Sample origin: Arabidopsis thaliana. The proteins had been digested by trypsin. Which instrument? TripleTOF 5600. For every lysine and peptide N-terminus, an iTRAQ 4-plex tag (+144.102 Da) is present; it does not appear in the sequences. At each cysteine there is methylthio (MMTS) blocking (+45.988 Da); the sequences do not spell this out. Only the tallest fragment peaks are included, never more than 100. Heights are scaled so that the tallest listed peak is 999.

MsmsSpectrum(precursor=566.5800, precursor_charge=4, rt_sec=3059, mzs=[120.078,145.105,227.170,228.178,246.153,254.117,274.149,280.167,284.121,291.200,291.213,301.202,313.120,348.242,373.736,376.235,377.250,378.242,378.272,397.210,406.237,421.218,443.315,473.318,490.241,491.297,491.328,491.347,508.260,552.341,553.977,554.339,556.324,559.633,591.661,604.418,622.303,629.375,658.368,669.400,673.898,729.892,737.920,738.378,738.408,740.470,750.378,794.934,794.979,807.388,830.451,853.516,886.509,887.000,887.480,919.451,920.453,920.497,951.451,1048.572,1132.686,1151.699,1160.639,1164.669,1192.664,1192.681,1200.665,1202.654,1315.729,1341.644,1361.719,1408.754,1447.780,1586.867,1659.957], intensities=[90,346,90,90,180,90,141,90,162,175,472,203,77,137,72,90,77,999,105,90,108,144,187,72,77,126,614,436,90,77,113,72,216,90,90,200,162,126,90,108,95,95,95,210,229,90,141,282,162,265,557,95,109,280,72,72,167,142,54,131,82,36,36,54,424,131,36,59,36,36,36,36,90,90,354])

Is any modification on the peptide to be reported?
None.

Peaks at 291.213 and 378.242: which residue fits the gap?
A difference of 87.029 is observed; it matches serine (S), residue mass 87.032.

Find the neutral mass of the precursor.
Evaluating 4 × (m/z − 1.00728) gives 2262.291 Da.

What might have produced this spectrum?
EFSNQGLKPGELAIISK
P(correct): 99%
Alternatives: none in contention

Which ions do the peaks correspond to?
246.153 a1; 274.149 b1; 291.213 y1; 378.242 y2; 397.210 internal-PGEL; 421.218 b2; 473.318 y3-H2O; 490.241 b3-H2O; 491.328 y3; 508.260 b3; 556.324 internal-KPGE; 604.418 y4; 622.303 b4; 738.378 b11^2+; 794.934 b12^2+; 807.388 b6; 830.451 b13^2+; 887.000 b14^2+; 920.453 b7; 1164.669 a8; 1192.664 b8

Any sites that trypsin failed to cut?
Count: 0.

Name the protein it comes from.
Monodehydroascorbate reductase 3 (MDAR3, Q9SR59), residues 24 to 40 (other genes whose proteins hold it: 1).